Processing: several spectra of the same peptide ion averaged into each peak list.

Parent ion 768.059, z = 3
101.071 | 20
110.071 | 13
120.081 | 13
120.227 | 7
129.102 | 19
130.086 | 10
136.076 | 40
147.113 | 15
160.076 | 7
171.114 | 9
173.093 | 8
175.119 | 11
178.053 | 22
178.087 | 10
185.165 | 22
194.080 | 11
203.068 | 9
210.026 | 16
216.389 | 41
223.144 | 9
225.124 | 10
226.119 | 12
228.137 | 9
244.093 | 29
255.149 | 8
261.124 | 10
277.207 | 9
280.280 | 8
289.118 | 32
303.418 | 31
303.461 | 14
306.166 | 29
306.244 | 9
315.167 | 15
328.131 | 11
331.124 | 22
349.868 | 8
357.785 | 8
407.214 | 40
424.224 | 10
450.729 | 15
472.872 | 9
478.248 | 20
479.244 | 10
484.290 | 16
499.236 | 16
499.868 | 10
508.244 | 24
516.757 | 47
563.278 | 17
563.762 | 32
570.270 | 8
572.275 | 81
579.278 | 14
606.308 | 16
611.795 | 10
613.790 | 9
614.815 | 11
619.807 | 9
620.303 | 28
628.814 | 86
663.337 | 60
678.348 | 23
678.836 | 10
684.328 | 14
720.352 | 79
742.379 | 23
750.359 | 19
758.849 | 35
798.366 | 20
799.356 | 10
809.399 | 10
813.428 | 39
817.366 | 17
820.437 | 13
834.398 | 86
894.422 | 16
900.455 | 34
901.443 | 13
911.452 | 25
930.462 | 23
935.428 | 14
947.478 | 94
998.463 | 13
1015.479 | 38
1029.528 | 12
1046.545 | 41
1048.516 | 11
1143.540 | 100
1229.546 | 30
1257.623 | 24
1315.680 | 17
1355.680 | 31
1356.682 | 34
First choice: VRLDGSNASDQLVINGGQ[Deamidated]ATGKT (likely); else VRLDGSNASDQLVIN[Deamidated]GGQATGKT (long shot)
These differ only in where the modification sits.
What each peak is, taking the likeliest candidate: 101.071 -> imm(Q), 120.081 -> b2-NH3++, 173.093 -> AT internal, 203.068 -> SD internal, 228.137 -> IN internal, 244.093 -> DQ internal, 306.166 -> b6-NH3++, 331.124 -> SDQ internal, 407.214 -> b8++, 450.729 -> b9++, 484.290 -> b4, 499.236 -> b10-H2O++, 508.244 -> b10++, 563.762 -> b11-NH3++, 572.275 -> b11++, 606.308 -> y6, 619.807 -> b12-H2O++, 620.303 -> b12-NH3++, 628.814 -> b12++, 663.337 -> y7, 678.348 -> b13++, 720.352 -> y8, 742.379 -> b7, 813.428 -> b8, 817.366 -> y9-NH3, 834.398 -> y9, 900.455 -> b9, 901.443 -> y19-NH3++, 930.462 -> y10-NH3, 947.478 -> y10, 998.463 -> b10-NH3, 1015.479 -> b10, 1029.528 -> y11-NH3, 1046.545 -> y11, 1143.540 -> b11, 1355.680 -> b13, 1356.682 -> b13 isotope

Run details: The material is from Escherichia coli. For these spectra the fragmentation method was HCD.